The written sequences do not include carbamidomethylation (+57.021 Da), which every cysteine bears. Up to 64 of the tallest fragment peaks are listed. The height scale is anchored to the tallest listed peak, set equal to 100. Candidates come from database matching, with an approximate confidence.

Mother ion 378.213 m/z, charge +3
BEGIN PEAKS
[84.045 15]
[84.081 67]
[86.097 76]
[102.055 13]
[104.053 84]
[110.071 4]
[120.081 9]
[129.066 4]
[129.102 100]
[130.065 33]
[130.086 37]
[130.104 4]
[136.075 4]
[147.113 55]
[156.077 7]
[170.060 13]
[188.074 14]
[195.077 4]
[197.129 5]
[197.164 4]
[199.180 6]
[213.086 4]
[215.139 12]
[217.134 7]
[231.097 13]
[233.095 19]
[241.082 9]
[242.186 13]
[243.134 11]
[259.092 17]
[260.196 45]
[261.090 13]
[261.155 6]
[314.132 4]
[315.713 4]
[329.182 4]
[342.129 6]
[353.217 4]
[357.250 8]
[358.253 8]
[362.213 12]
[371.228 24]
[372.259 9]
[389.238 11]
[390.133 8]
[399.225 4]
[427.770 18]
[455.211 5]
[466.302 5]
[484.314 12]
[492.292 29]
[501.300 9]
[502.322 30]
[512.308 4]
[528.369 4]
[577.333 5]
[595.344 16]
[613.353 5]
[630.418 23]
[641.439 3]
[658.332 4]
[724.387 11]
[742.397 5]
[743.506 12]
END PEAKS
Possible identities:
* MEEIKLEIK (prob. 99%)
Monoisotopic mass: 1131.6209 Da
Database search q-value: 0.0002
Source protein: Cytidine deaminase (cdd, D8DY45)
Neutral mass: 1131.617 Da
Fragment matches:
84.045: E-H2O immonium
84.081: K-NH3 immonium
86.097: L/I immonium
102.055: E immonium
104.053: M immonium
129.102: y1-H2O
130.086: y1-NH3
130.104: y1-H2O 13C
147.113: y1
215.139: internal EI-CO
231.097: internal EE-CO
233.095: a2
241.082: internal EE-H2O
242.186: y2-H2O
243.134: internal EI
259.092: internal EE
260.196: y2
261.090: b2
315.713: y5(2+)
371.228: y3-H2O
389.238: y3
390.133: b3
427.770: y7-H2O(2+)
484.314: y4-H2O
492.292: y8-H2O(2+)
501.300: y8(2+)
502.322: y4
630.418: y5
743.506: y6

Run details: Species of origin: Segatella baroniae B14. Sample details: strain: B14; material: cells; medium: M2-B. Enzymatic digestion was performed using trypsin. The instrument was Q Exactive HF, and the fragmentation method was HCD.